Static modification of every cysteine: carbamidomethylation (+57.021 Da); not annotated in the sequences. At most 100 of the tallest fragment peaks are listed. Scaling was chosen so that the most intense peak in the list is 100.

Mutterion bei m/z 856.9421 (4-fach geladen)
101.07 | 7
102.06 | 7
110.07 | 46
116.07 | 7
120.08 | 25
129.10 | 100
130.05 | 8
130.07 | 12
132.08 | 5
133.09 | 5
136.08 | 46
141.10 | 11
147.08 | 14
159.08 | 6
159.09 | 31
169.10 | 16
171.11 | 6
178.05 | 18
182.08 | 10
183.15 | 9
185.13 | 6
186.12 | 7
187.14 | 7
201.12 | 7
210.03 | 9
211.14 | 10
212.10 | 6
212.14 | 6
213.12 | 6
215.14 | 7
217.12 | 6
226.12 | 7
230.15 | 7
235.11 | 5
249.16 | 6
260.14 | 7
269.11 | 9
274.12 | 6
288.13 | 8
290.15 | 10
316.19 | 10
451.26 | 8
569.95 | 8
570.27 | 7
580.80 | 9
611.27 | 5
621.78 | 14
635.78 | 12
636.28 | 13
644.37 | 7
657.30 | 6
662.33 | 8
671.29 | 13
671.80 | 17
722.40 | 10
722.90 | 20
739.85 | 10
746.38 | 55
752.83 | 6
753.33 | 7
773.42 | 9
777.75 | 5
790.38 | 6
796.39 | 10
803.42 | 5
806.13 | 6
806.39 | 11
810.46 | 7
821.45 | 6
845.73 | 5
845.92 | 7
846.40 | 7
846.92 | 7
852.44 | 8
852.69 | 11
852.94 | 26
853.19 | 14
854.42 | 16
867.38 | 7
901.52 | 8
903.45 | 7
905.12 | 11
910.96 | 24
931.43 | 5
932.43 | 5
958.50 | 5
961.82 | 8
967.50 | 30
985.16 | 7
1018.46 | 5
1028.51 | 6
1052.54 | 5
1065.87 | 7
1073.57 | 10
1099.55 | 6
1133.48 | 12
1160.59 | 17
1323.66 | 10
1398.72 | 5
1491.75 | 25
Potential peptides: {"KTLEAAVHGVERDADDLLPAYSGDKEQLIRD": "90%"}
PTMs: none | Calculated monoisotopic mass: 3423.7270 Da | Precursor error: +3.6 ppm | Intensity explained: 40% | Bonds covered: 13 of 30 | Order not fixed by the main ion series: L3-E4, A5-D16, P19-A20, G23-D24, Q27-I29, R30-D31
Fragment matches: 746.38 [y13^2]; 136.08 [imm(Y)]; 110.07 [imm(H)]; 967.50 [b18^2]; 852.94 [parent-NH3^4 13C]; 1491.75 [y13]; 910.96 [b17^2]; 1160.59 [y10]; 854.42 [b16^2]; 853.19 [parent-NH3^4 13C2]; 852.69 [parent-NH3^4]; 1073.57 [y9]; 290.15 [y2]; 1323.66 [y11]; 580.80 [y10^2]; 773.42 [y6]; 901.52 [y7]; 852.44 [parent-H2O^4]; 662.33 [y11^2]; 451.26 [y7^2]; 569.95 [b16^3]; 230.15 [b2]; 102.06 [imm(E)]; 985.16 [y27^3]; 101.07 [imm(Q)]; 644.37 [y5]; 1065.87 [y29^3]; 212.14 [b2-H2O]; 213.12 [b2-NH3]; 1099.55 [y30^3]; 958.50 [b18-H2O^2]

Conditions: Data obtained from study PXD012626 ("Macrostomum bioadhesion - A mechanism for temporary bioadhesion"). The sample analysed here came from Macrostomum lignano. Experimental condition: strain: DV1; material: tail tissue; extract: deglycosylated. Enzyme: Lys-N. Mass spectrometer Q Exactive, fragmentation HCD.